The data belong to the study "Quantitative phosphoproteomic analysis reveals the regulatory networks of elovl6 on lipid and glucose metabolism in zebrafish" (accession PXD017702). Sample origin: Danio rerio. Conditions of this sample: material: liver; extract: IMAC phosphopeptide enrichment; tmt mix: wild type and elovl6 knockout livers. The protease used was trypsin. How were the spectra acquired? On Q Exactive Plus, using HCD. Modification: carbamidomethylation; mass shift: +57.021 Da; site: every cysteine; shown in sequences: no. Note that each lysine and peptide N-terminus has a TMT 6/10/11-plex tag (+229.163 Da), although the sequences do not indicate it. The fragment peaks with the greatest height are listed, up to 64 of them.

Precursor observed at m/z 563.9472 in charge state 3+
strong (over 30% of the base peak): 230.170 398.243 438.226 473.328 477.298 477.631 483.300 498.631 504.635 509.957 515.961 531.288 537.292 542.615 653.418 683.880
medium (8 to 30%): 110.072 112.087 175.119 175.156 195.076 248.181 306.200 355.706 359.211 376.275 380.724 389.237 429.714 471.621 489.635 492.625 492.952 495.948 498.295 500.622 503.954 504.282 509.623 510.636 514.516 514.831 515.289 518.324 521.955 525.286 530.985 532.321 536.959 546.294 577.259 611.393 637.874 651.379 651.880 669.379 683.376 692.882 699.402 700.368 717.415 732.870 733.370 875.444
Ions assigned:
y1 +K	376.28
y2 +P	473.33
y4 +PM(+15.99)	717.42
y4²⁺	359.21
y4-CH4SO	653.42
y4-H2O	699.40
b3-H3PO4	611.39
b3-H3PO4²⁺	306.20
b5-H3PO4	875.44
b5-H3PO4²⁺	438.23
parent-H3PO4³⁺	531.29
parent-CH4SO³⁺	542.62
imm R-NH3	112.09
intact tag	230.17
Suggested sequence: RRS(+79.97)PS(+79.97)PM(+15.99)PK - 95%
PTMs: phosphorylation on S3, phosphorylation on S5 and oxidation on M7; Chemical formula: C60[13C]8H120N18[15N]2O23P2S; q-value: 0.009; Protein: Serine/arginine repetitive matrix protein 1 (srrm1, E7F1X7); Location: 566-574; Residues the ladder does not order: R1-S5, P6-M7